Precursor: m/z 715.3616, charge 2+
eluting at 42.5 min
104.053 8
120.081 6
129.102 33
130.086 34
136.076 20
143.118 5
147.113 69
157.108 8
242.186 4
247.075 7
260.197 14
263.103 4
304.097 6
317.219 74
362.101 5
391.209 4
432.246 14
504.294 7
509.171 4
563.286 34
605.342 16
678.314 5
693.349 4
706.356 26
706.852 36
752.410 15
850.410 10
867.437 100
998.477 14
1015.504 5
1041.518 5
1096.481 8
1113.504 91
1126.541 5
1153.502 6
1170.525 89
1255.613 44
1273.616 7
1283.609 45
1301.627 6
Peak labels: 147.113 [y1 +K], 260.197 [y2 +L], 317.219 [y3 +G], 432.246 [y4 +D], 563.286 [y5 +M], 678.314 [y6 +D], 1126.541 [y10], 1273.616 [y11 +F], 391.209 [b3 +RFS], 504.294 [b4 +L], 605.342 [b5 +T], 752.410 [b6 +F], 867.437 [b7 +D], 998.477 [b8 +M], 1113.504 [b9 +D], 1170.525 [b10 +G], 1283.609 [b11 +L], 129.102 [y1-H2O], 130.086 [y1-NH3], 242.186 [y2-H2O], 1255.613 [y11-H2O], 850.410 [b7-NH3], 1096.481 [b9-NH3], 1153.502 [b10-NH3], 706.356 [prec-H2O^2+], 706.852 [prec-NH3^2+], 247.075 [internal DM], 263.103 [internal FD], 304.097 [internal MDG], 362.101 [internal DMD], 509.171 [internal FDMD], 104.053 [M immonium], 120.081 [F immonium]
ID: RFSLTFDMDGLK
Match probability: 0.99
Modifications: none | Formula: C64H100N16O19S | Share of listed intensity explained: 94% | Bonds covered: 11 of 11 | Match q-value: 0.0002 | Observed mass: 1428.709 Da | Termini: one end was not made by the enzyme

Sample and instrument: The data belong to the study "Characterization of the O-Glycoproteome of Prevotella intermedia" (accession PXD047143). The material is from Prevotella intermedia ATCC 25611 = DSM 20706. Experimental condition: strain: ATCC 25611. Proteolysis was carried out with trypsin. Spectra from Orbitrap Fusion Lumos.